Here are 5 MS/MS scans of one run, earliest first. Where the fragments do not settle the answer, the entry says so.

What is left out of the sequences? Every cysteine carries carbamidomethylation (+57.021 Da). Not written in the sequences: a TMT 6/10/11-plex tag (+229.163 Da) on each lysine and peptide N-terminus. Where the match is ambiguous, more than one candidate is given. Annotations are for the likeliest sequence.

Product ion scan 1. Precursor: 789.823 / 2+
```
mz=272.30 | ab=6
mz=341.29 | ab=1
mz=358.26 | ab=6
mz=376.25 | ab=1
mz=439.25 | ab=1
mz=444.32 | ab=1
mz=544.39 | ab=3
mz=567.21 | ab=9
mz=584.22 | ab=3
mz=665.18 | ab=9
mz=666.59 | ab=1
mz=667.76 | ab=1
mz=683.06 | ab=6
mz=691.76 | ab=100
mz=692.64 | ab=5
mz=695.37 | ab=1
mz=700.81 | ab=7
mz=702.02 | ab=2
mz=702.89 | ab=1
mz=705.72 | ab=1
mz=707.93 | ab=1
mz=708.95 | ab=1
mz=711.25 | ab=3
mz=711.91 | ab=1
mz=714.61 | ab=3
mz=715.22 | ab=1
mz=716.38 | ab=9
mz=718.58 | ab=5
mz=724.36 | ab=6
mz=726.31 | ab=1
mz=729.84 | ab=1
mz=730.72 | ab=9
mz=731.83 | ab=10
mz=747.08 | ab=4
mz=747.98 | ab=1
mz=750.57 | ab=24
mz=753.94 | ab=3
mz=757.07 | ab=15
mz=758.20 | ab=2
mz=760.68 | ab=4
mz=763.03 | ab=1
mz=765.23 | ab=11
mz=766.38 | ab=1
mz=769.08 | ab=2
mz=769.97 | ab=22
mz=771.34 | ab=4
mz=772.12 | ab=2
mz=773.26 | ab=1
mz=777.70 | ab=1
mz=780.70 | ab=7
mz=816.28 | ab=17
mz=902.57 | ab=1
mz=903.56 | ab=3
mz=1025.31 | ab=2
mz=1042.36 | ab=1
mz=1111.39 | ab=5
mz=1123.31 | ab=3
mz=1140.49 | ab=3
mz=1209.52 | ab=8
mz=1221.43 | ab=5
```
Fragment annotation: b5-H3PO4 = 816.28; y5-H3PO4 or b3-NH3 = 567.21; y5 = 665.18; b8-H3PO4 = 1209.52; y2 = 272.30; b1 = 358.26; y9 = 1221.43; b3 = 584.22; b7 = 1140.49; y3-H3PO4 = 341.29
Proposed sequence: QPEYS[Phospho]PES[Phospho]PR
Conf.: firm, 99%
Modified residues: phosphorylation on S5 and phosphorylation on S8; Bonds covered: 5 of 9; Protein match: Coiled-coil domain-containing protein 86 (CCDC86, Q9H6F5); Organism: Homo sapiens; Precursor neutral mass: 1577.631 Da; Order not shown by the fragments: P2-E3, Y4-S5, P6-E7, P9-R10

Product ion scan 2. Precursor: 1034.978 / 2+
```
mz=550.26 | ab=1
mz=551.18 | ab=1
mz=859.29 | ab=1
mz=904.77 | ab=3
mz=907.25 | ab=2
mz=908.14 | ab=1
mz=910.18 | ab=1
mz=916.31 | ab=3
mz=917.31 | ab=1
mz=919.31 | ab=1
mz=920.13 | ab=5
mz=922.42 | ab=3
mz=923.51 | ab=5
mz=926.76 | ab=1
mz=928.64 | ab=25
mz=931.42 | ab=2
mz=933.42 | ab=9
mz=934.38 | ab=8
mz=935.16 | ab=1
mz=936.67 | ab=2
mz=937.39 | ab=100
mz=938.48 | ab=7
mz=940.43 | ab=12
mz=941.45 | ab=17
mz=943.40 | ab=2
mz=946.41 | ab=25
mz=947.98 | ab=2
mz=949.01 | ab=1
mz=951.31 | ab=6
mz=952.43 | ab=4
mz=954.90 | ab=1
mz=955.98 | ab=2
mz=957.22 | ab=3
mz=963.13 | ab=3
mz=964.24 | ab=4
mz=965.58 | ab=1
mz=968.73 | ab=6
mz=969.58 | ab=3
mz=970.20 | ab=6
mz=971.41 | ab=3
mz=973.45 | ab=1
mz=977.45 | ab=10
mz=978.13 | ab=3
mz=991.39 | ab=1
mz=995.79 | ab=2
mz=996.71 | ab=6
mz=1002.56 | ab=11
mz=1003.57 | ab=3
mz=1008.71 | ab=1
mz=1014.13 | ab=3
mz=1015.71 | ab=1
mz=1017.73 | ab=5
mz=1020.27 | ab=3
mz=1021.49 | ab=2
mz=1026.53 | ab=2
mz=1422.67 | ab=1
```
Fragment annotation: y9-H2O = 1002.56; b7-H3PO4 = 951.31; y8 = 923.51; b7-H3PO4+i = 952.43; y9-H3PO4 = 922.42
Proposed sequence: NHSGSRT[Phospho]PPVALNS[Phospho]SR
Conf.: speculative, 25%
Not ruled out: NHSGSRT[Phospho]PPVALNSS[Phospho]R (speculative, 20%); NHSGS[Phospho]RT[Phospho]PPVALNSSR (speculative, 10%); NHS[Phospho]GSRT[Phospho]PPVALNSSR (speculative, 10%)
The site of the modification is ambiguous.
Precursor neutral mass: 2067.941 Da

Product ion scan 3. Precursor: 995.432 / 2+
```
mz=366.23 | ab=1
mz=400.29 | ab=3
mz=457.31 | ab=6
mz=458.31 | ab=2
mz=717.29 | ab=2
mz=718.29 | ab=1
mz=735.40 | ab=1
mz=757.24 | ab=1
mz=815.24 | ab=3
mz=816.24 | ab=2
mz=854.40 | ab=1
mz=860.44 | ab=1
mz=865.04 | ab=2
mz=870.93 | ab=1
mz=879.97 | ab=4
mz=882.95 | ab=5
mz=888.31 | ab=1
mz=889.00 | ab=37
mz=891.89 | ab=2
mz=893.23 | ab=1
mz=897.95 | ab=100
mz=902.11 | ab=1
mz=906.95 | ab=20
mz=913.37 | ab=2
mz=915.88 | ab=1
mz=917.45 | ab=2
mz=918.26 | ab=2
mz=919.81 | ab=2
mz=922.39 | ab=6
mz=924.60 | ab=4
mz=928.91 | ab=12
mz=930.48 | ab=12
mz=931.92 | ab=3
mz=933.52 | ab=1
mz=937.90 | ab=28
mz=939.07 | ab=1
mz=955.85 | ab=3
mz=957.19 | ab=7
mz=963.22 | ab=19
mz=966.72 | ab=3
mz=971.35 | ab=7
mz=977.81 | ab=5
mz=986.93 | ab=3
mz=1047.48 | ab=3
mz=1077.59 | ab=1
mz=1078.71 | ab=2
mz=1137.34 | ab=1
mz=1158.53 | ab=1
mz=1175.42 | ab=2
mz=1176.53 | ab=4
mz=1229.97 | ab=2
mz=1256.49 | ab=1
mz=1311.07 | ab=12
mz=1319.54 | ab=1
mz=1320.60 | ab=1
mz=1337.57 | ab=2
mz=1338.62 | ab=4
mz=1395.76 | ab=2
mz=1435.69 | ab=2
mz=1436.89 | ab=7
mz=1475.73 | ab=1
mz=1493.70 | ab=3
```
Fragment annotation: a7 = 971.35; b3-H3PO4 = 457.31; y11 = 1338.62; y3 = 400.29; b5 = 815.24; a11 = 1395.76; b3-H3PO4+i = 458.31; b5-H3PO4 = 717.29; b5+i = 816.24; y12-H3PO4 = 1337.57; y10-H3PO4 = 1077.59
Proposed sequence: SAS[Phospho]PYPSHSLSS[Phospho]PQR
Conf.: tentative, 50%
Not ruled out: S[Phospho]ASPYPSHSLSS[Phospho]PQR (speculative, 15%); SAS[Phospho]PYPSHSLS[Phospho]SPQR (speculative, 10%); SAS[Phospho]PYPSHS[Phospho]LSSPQR (speculative, 10%)
The site of the modification is ambiguous.
Protein match: Zinc finger CCCH domain-containing protein 13 (ZC3H13, Q5T200); Organism: Homo sapiens; Precursor neutral mass: 1988.849 Da

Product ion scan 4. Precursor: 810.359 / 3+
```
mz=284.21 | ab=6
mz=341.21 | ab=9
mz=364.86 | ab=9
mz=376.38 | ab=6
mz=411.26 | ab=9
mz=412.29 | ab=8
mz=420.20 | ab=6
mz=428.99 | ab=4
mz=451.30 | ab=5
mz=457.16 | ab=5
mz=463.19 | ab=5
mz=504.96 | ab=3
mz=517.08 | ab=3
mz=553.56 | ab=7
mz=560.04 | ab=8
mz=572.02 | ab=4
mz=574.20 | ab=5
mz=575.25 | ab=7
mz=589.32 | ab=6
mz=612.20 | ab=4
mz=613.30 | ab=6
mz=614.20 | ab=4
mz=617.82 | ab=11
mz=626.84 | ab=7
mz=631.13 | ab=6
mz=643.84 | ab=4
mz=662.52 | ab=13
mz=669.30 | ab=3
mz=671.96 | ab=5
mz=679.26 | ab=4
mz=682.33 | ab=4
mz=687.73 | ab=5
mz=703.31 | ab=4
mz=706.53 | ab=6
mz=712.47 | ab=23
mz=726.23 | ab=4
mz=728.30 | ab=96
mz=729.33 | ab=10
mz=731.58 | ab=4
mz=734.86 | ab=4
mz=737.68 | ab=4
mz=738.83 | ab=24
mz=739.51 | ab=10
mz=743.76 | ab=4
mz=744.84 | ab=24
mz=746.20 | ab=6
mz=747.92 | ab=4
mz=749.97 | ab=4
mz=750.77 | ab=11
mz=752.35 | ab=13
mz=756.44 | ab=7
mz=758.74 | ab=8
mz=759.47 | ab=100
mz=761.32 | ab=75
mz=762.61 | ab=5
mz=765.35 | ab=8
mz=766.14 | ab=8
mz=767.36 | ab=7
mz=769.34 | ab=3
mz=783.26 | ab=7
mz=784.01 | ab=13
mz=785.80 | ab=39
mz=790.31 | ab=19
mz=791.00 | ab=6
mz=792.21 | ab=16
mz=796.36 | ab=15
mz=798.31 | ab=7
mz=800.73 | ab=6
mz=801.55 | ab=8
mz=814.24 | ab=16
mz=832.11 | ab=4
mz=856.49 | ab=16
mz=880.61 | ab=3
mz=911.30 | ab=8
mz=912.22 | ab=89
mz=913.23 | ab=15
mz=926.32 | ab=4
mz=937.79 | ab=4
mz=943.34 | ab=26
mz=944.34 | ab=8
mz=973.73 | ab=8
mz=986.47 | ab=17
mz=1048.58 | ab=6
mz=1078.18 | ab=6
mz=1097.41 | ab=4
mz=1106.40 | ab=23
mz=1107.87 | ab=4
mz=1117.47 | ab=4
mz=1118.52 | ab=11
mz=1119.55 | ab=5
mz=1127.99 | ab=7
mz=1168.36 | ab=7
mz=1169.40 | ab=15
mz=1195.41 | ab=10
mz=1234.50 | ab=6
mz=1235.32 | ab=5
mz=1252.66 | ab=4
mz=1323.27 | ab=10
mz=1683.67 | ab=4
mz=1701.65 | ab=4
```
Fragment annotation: y14^2 = 759.47; y6 = 728.30; b8 = 912.22; y8 = 943.34; b15-H3PO4^2 = 738.83; y9 = 1106.40; b8-H3PO4 = 814.24; y7 = 856.49; b8+i = 913.23; b13^2 = 662.52; y11^2 or b12-H2O^2 = 617.82; y14-NH3^2 or y14-H2O^2 = 750.77; b11 = 1195.41; y6+i = 729.33; y6^2 = 364.86; y3 = 411.26; y8+i = 944.34; b9-H3PO4 = 911.30; b21^2 = 1127.99; b12^2 = 626.84; b7 = 783.26; y11 = 1234.50; y11+i = 1235.32; b3-H3PO4 = 457.16; y4 = 574.20; b6 = 726.23; y19^2 = 937.79; b14^2 = 743.76; b16 = 1701.65; b11-H3PO4 = 1097.41; y8-NH3 = 926.32; y12^2 = 682.33; b4 = 612.20; b5 = 669.30
Proposed sequence: SS[Phospho]AGGGGEPGEGAYSQPGYHVR
Conf.: fair, 65%
Not ruled out: S[Phospho]SAGGGGEPGEGAYSQPGYHVR (speculative, 30%)
The site of the modification is ambiguous.
Protein match: Ankyrin repeat domain-containing protein 26 (ANKRD26, Q9UPS8); Organism: Homo sapiens; Precursor neutral mass: 2428.055 Da

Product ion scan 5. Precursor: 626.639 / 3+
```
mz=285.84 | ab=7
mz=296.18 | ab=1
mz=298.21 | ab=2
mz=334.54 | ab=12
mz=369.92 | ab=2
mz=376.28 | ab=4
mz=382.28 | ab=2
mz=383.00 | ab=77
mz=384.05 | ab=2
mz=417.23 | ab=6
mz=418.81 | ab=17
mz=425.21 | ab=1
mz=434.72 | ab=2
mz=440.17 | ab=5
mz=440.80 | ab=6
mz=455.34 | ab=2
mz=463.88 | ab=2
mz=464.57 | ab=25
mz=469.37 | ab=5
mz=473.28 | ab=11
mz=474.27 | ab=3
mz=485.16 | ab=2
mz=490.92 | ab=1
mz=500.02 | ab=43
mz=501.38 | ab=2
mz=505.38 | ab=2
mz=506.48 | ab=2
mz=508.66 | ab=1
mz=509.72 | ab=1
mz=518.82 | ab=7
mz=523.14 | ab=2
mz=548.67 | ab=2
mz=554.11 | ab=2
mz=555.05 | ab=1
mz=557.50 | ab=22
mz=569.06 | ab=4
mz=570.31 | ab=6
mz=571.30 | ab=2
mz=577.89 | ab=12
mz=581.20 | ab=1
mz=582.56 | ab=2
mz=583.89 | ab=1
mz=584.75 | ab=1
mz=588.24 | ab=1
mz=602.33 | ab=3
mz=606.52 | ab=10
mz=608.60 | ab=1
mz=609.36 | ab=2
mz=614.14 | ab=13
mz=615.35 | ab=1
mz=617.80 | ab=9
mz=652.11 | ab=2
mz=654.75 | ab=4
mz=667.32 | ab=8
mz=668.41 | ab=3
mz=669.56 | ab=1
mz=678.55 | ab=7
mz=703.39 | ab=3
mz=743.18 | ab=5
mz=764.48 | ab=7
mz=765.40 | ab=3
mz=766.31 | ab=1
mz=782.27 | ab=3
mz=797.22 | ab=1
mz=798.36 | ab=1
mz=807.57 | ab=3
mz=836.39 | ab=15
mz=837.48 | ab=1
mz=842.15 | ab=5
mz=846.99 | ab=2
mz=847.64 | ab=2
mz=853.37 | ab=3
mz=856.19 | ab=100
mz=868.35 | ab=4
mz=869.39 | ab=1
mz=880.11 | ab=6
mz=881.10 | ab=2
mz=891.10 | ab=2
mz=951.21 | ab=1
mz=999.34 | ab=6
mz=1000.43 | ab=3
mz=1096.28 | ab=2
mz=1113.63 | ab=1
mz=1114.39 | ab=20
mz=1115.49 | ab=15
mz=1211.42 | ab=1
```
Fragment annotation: y5^2 = 383.00; b7^2 = 500.02; b9-H3PO4^2 or b8^2 = 557.50; b8 = 1114.39; b8+i = 1115.49; b4^2 or y4^2 = 334.54; y2 = 473.28; b9^2 = 606.52; y4 = 667.32; y5 = 764.48; b7 = 999.34; y6^2 = 440.17; b6 = 868.35; b7+i = 1000.43; y5+i = 765.40; y4+i = 668.41; y2+i = 474.27; b8-H2O^2 = 548.67; b6+i = 869.39
Proposed sequence: SSS[Phospho]PEAMDPPPPK
Conf.: tentative, 55%
Not ruled out: SS[Phospho]SPEAMDPPPPK (speculative, 30%); S[Phospho]SSPEAMDPPPPK (speculative, 15%)
The site of the modification is ambiguous.
Protein match: Zinc finger protein 580 (ZNF580, Q9UK33); Organism: Homo sapiens; Precursor neutral mass: 1876.895 Da

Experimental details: The sample was taken from Homo sapiens. The sample: strain: HEK293T; material: cells; extract: phosphopeptide enrichment (Fe-NTA); fraction: 3. Proteins were proteolysed with trypsin. Run on Orbitrap Fusion Lumos, fragmented with CID. MS2 resolution: low (0.5 m/z tolerance).